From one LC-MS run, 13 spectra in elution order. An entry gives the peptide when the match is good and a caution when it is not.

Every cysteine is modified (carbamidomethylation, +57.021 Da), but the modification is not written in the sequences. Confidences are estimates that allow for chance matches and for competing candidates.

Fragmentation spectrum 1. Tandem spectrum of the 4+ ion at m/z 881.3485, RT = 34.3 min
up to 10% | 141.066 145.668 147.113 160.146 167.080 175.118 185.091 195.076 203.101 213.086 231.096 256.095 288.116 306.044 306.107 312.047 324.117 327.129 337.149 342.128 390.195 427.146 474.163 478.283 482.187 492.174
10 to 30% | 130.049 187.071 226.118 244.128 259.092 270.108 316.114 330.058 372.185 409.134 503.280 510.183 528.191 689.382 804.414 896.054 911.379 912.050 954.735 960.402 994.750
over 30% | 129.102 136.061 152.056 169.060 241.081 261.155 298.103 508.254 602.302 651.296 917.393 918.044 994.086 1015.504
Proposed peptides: {"EGEETEGS(+79.97)EEDDKENDKTEEM(+15.99)PNDSVLENK": 0.55, "EGEETEGSEEDDKENDKT(+79.97)EEM(+15.99)PNDSVLENK": 0.25, "EGEET(+79.97)EGSEEDDKENDKTEEM(+15.99)PNDSVLENK": 0.10}
Ion assignments, taking the likeliest candidate: {"1015.504": "y(9)", "298.103": "b(3)-H2O", "508.254": "y(9)²⁺", "261.155": "y(2)", "129.102": "y(1)-H2O", "169.060": "b(2)-H2O", "503.280": "y(4)", "689.382": "y(6)", "804.414": "y(7)", "372.185": "y(3)-H2O", "187.071": "b(2)", "244.128": "y(2)-NH3", "528.191": "b(5)-H2O", "316.114": "b(3)", "390.195": "y(3)", "474.163": "M(+15.99)PND internal", "327.129": "PND internal", "427.146": "b(4)-H2O", "288.116": "a(3)", "147.113": "y(1)"}

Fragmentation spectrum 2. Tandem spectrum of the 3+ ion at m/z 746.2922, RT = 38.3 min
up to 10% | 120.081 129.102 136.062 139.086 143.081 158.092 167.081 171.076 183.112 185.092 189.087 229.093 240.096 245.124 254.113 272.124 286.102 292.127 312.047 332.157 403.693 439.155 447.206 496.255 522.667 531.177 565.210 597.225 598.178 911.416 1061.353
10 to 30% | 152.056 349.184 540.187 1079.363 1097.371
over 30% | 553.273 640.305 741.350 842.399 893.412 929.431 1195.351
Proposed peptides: {"DS(+79.97)TSQHDDDNISTTSGFSSR": 0.35, "DSTS(+79.97)QHDDDNISTTSGFSSR": 0.35, "DST(+79.97)SQHDDDNISTTSGFSSR": 0.20}
Ion assignments, taking the likeliest candidate: {"929.431": "y(9)", "842.399": "y(8)", "741.350": "y(7)", "640.305": "y(6)", "553.273": "y(5)", "1195.351": "b(10)", "1097.371": "b(10)-H3PO4", "349.184": "y(3)", "496.255": "y(4)", "911.416": "y(9)-H2O", "171.076": "TS-H2O internal", "189.087": "TS internal", "598.178": "b(10)²⁺", "286.102": "b(3)-H3PO4", "332.157": "y(3)-NH3", "245.124": "y(2)-NH3", "120.081": "imm F", "158.092": "y(1)-NH3", "292.127": "SGF internal"}

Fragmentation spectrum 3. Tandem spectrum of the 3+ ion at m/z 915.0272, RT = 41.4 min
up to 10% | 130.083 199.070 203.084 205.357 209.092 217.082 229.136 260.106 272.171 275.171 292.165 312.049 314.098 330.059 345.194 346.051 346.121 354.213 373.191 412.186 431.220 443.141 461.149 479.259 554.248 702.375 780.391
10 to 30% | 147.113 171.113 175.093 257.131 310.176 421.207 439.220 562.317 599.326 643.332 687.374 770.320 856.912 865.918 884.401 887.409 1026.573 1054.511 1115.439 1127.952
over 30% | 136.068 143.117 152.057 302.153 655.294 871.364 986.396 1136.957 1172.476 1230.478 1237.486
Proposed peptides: {"GLMAGGRPEGQYS(+79.97)EDEDTDTDEYK": 0.99}
Molecular formula: C109H164N29O50PS | Precursor mass error: -1.5 ppm
Ion assignments: {"1136.957": "y(20)-H3PO4²⁺", "1172.476": "y(21)-H3PO4²⁺", "143.117": "a(2)", "871.364": "y(7)", "986.396": "y(8)", "302.153": "b(3)", "655.294": "y(5)", "310.176": "y(2)", "171.113": "b(2)", "643.332": "b(7)", "1054.511": "b(11)", "439.220": "y(3)", "1115.439": "y(9)", "770.320": "y(6)", "147.113": "y(1)", "421.207": "y(3)-H2O", "203.084": "MA internal", "554.248": "y(4)", "373.191": "b(4)", "461.149": "DEDT internal", "292.165": "y(2)-H2O", "345.194": "a(4)", "217.082": "DT internal", "199.070": "DT-H2O internal", "412.186": "PEGQ internal", "260.106": "MAG internal"}

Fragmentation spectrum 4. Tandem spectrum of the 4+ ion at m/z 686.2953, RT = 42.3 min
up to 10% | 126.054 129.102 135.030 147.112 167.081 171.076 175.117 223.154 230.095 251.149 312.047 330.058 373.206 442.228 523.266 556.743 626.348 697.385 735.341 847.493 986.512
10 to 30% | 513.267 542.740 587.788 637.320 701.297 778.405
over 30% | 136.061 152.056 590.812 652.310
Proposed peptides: {"HIKEEPLS(+79.97)EEEPCTSTAIAS(+79.97)PEK": 0.99}
Molecular formula: C109H178N28O48P2S | Precursor mass error: -0.8 ppm
Ion assignments: {"652.310": "b(11)-H3PO4²⁺", "701.297": "b(11)²⁺", "542.740": "y(10)²⁺", "513.267": "y(5)-H3PO4", "587.788": "b(10)-H3PO4²⁺", "637.320": "b(5)", "697.385": "y(7)-H3PO4", "373.206": "y(3)", "626.348": "y(6)-H3PO4", "523.266": "b(9)-H3PO4²⁺", "129.102": "y(1)-H2O", "442.228": "y(4)-H3PO4", "223.154": "a(2)", "986.512": "y(10)-H3PO4", "251.149": "b(2)", "147.112": "y(1)"}

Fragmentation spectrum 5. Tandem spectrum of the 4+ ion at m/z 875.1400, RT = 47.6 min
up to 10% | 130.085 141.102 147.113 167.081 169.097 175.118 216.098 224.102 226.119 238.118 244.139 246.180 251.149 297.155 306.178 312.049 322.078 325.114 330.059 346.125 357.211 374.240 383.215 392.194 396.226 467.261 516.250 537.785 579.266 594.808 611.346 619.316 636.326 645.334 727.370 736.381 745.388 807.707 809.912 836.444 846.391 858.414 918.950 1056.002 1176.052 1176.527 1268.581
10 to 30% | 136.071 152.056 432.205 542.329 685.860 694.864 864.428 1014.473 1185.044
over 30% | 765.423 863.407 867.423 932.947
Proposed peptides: {"SRPEAVSHPLNTVTEDMYTNGS(+79.97)PAPGS(+79.97)PAQVK": 0.95, "SRPEAVSHPLNTVTEDMYT(+79.97)NGSPAPGS(+79.97)PAQVK": 0.05}
Molecular formula: C142H227N41O56P2S | Precursor mass error: -1.8 ppm
Ion assignments, taking the likeliest candidate: {"867.423": "b(16)²⁺", "863.407": "y(8)", "932.947": "b(17)²⁺", "765.423": "y(8)-H3PO4", "864.428": "b(8)", "432.205": "y(8)²⁺", "542.329": "y(5)", "1014.473": "b(18)²⁺", "694.864": "b(13)²⁺", "1185.044": "b(22)-H3PO4²⁺", "685.860": "b(13)-H2O²⁺", "147.113": "y(1)", "611.346": "y(6)-H3PO4", "736.381": "b(14)-H2O²⁺", "645.334": "b(12)²⁺", "246.180": "y(2)", "809.912": "b(15)²⁺", "1056.002": "b(19)-H2O²⁺", "1268.581": "y(24)-H3PO4²⁺", "636.326": "b(12)-H2O²⁺", "727.370": "b(7)", "745.388": "b(14)²⁺", "383.215": "y(8)-H3PO4²⁺", "516.250": "y(10)²⁺", "594.808": "b(11)²⁺", "858.414": "b(16)-H2O²⁺", "297.155": "PAQ internal", "169.097": "PA internal", "537.785": "b(10)²⁺", "130.085": "y(1)-NH3", "306.178": "y(6)-H3PO4²⁺", "322.078": "GS(+79.97)P internal", "244.139": "b(2)", "579.266": "y(12)-H3PO4²⁺", "141.102": "PA-CO internal", "357.211": "y(3)-NH3", "467.261": "y(10)-H3PO4²⁺", "396.226": "PAQV internal", "346.125": "TED internal", "216.098": "NT internal", "374.240": "y(3)", "226.119": "APG internal"}

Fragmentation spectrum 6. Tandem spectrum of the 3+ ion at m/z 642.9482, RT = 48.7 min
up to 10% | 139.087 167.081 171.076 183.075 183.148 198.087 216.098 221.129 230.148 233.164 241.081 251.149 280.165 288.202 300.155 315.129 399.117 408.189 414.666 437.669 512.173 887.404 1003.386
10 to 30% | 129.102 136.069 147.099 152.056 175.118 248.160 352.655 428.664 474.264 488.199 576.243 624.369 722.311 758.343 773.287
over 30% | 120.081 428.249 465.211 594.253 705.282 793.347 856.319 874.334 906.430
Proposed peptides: {"KTS(+79.97)DFNTFLAQEGCTK": 0.60, "KT(+79.97)SDFNTFLAQEGCTK": 0.40}
Ion assignments, taking the likeliest candidate: {"793.347": "y(7)", "120.081": "imm F", "906.430": "y(8)", "856.319": "b(7)-H2O", "594.253": "y(5)", "465.211": "y(4)", "705.282": "y(6)-NH3", "874.334": "b(7)", "722.311": "y(6)", "129.102": "y(1)-H2O", "428.664": "b(7)-H2O²⁺", "773.287": "b(6)", "352.655": "y(6)-H2O²⁺", "576.243": "y(5)-H2O", "248.160": "y(2)", "437.669": "b(7)²⁺", "230.148": "b(2)", "512.173": "b(4)", "1003.386": "b(8)-H2O", "408.189": "y(3)", "216.098": "NT internal", "315.129": "QEG internal", "198.087": "NT-H2O internal"}

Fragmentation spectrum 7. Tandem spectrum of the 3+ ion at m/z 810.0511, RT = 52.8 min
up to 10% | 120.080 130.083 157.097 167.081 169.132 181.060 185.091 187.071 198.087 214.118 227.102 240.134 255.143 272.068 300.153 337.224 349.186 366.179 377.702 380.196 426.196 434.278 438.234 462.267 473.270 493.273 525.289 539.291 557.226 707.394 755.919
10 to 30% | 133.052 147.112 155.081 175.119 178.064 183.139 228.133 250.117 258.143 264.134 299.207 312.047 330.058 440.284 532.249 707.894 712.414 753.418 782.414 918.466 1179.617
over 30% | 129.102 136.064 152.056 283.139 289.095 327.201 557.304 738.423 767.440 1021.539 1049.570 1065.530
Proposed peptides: {"CQPGGGPPS(+79.97)PPPGIPGQPLPSPTR": 0.90}
Molecular formula: C103H163N30O34PS | Precursor mass error: -3.8 ppm
Ion assignments: {"1049.570": "y(10)", "767.440": "y(7)", "557.304": "y(5)", "283.139": "QPG internal", "1021.539": "y(22)-H3PO4²⁺", "289.095": "b(2)", "175.119": "y(1)", "462.267": "PPPGI internal", "755.919": "y(15)²⁺", "525.289": "y(10)²⁺", "707.394": "y(14)²⁺", "366.179": "PGGGP internal", "272.068": "b(2)-NH3", "539.291": "y(5)-H2O", "349.186": "PPPG internal", "493.273": "PGQPL internal"}

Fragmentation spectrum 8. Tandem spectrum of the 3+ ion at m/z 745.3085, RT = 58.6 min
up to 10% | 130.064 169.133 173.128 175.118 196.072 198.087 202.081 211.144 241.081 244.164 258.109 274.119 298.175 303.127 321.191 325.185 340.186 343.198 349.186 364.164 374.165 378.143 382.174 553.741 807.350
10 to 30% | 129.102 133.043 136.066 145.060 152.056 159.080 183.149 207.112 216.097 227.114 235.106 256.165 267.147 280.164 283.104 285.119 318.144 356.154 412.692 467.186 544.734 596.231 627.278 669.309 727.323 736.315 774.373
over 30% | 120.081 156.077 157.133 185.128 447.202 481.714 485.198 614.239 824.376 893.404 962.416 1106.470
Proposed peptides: {"ALASNTSFFSGCS(+79.97)PIEEEAH": 0.85, "ALASNTSFFS(+79.97)GCSPIEEEAH": 0.05, "ALASNTS(+79.97)FFSGCSPIEEEAH": 0.05}
Molecular formula: C92H137N24O37PS | Precursor mass error: +0.1 ppm
Ion assignments, taking the likeliest candidate: {"157.133": "a(2)", "120.081": "imm F", "185.128": "b(2)", "156.077": "y(1)", "447.202": "y(8)-H3PO4²⁺", "824.376": "y(7)", "614.239": "y(5)", "485.198": "y(4)", "893.404": "y(8)-H3PO4", "227.114": "y(2)", "216.097": "NT internal", "356.154": "y(3)", "412.692": "y(7)²⁺", "596.231": "y(5)-H2O", "727.323": "y(6)", "256.165": "b(3)", "183.149": "PI-CO internal", "235.106": "SF internal", "467.186": "y(4)-H2O", "774.373": "b(8)-H2O", "669.309": "PIEEEA internal", "145.060": "SG internal", "285.119": "SNT-H2O internal", "207.112": "SF-CO internal", "133.043": "imm C(cam)", "202.081": "SN internal", "211.144": "PI internal", "382.174": "SFF internal", "364.164": "y(6)²⁺", "374.165": "ASNT internal", "198.087": "NT-H2O internal", "343.198": "b(4)", "340.186": "PIE internal", "378.143": "S(+79.97)PI internal", "303.127": "SNT internal", "325.185": "b(4)-H2O"}

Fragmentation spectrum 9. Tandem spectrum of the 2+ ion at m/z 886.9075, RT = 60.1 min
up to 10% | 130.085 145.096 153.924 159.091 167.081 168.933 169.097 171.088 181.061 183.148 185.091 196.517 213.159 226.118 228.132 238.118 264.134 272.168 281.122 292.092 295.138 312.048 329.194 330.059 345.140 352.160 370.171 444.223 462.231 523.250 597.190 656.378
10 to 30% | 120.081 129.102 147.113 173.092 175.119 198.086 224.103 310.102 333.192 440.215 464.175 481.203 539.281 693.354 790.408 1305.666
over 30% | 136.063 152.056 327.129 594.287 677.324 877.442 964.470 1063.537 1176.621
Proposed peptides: {"ATS(+79.97)QEIVSSISQEWK": 0.95}
Molecular formula: C73H118N19O30P | Precursor mass error: -1.4 ppm
Ion assignments: {"964.470": "y(8)", "1063.537": "y(9)", "1176.621": "y(10)", "327.129": "SQE-H2O internal", "677.324": "y(5)", "877.442": "y(7)", "333.192": "y(2)", "147.113": "y(1)", "129.102": "y(1)-H2O", "1305.666": "y(11)", "790.408": "y(6)", "173.092": "b(2)", "370.171": "b(4)-H3PO4", "444.223": "y(3)-H2O", "159.091": "imm W", "345.140": "SQE internal", "597.190": "b(5)", "462.231": "y(3)", "130.085": "y(1)-NH3", "213.159": "IV internal", "145.096": "a(2)"}

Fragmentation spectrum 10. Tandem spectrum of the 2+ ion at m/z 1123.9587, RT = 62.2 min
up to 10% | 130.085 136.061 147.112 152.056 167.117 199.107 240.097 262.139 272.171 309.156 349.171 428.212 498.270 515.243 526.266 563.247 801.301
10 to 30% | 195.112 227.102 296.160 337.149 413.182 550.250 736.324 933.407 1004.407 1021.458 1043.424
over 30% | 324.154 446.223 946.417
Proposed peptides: {"(-17.03)-QQPPEPEWIGDGESTS(+79.97)PSDK": 0.85, "none of these": 0.15}
Molecular formula: C93H136N23O40P | Precursor mass error: -1.1 ppm
Ion assignments: {"324.154": "PPE internal", "446.223": "y(4)", "550.250": "PPEPE internal", "1004.407": "y(18)²⁺", "413.182": "PEW internal", "337.149": "b(3)", "736.324": "PPEPEW internal", "515.243": "y(5)-H3PO4", "801.301": "y(7)", "526.266": "PEWI internal", "428.212": "y(4)-H2O", "563.247": "b(5)", "240.097": "b(2)", "147.112": "y(1)", "262.139": "y(2)", "130.085": "y(1)-NH3", "349.171": "y(3)", "309.156": "a(3)"}

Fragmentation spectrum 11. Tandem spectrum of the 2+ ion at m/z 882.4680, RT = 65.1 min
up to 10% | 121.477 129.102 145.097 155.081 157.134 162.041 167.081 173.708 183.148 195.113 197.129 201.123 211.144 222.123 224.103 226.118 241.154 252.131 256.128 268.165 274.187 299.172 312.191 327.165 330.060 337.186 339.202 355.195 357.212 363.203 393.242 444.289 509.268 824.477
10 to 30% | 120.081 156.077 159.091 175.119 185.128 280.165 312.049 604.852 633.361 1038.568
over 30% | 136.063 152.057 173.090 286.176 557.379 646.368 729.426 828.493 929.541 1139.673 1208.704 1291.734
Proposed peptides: {"TALATS(+79.97)PITVGDLGIVR": 0.99}
Molecular formula: C74H131N20O27P | Precursor mass error: -0.9 ppm
Ion assignments: {"929.541": "y(9)", "1139.673": "y(11)", "729.426": "y(7)", "557.379": "y(5)", "173.090": "b(2)", "286.176": "b(3)", "828.493": "y(8)", "1208.704": "y(12)-H3PO4", "175.119": "y(1)", "604.852": "y(12)-H3PO4²⁺", "185.128": "AL internal", "357.212": "b(4)", "312.191": "PIT internal", "268.165": "b(3)-H2O", "339.202": "b(4)-H2O", "444.289": "y(4)", "274.187": "y(2)", "183.148": "PI-CO internal", "155.081": "b(2)-H2O", "145.097": "a(2)", "211.144": "PI internal", "201.123": "TV internal", "157.134": "AL-CO internal"}

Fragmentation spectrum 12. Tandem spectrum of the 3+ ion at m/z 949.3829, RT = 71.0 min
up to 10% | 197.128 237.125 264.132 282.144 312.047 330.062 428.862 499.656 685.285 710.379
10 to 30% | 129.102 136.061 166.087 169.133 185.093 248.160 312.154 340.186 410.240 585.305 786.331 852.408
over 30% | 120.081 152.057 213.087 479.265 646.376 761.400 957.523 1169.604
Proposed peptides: {"QFDEES(+79.97)LESFS(+79.97)SMPDPVDPTTVTK": 0.15, "QFDEES(+79.97)LES(+79.97)FSSMPDPVDPTTVTK": 0.15, "QFDEES(+79.97)LESFSS(+79.97)MPDPVDPTTVTK": 0.10, "QFDEESLES(+79.97)FS(+79.97)SMPDPVDPTTVTK": 0.10, "none of these": 0.50}
Ion assignments, taking the likeliest candidate: {"646.376": "y(6)", "957.523": "y(9)", "479.265": "y(9)²⁺", "1169.604": "y(11)", "761.400": "y(7)", "120.081": "imm F", "213.087": "PD internal", "585.305": "y(11)²⁺", "169.133": "PV-CO internal", "129.102": "y(1)-H2O", "312.154": "DPV internal", "248.160": "y(2)", "185.093": "PD-CO internal", "197.128": "PV internal"}

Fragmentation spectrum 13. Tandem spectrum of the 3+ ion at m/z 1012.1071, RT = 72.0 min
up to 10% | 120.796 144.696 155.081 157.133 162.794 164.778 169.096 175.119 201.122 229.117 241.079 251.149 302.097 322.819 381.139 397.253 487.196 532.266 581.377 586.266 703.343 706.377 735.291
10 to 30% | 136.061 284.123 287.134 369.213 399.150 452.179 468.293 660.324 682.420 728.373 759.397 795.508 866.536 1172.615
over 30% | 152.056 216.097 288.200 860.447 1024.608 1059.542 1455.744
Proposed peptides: {"SQAS(+79.97)MVINS(+79.97)DTDDEEEVSAALTLAHLK": 0.45, "SQAS(+79.97)MVINSDT(+79.97)DDEEEVSAALTLAHLK": 0.25, "SQASMVINS(+79.97)DT(+79.97)DDEEEVSAALTLAHLK": 0.15}
Ion assignments, taking the likeliest candidate: {"1024.608": "y(10)", "216.097": "b(2)", "682.420": "y(6)", "866.536": "y(8)", "287.134": "b(3)", "795.508": "y(7)", "468.293": "y(4)", "487.196": "b(5)-H3PO4", "581.377": "y(5)", "586.266": "b(6)-H3PO4", "397.253": "y(3)"}

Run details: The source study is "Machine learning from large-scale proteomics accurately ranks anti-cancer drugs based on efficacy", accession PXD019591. The sample was taken from Homo sapiens. Conditions of this sample: material: cancer cell line. Proteolysis: trypsin. Spectra from Q Exactive Plus.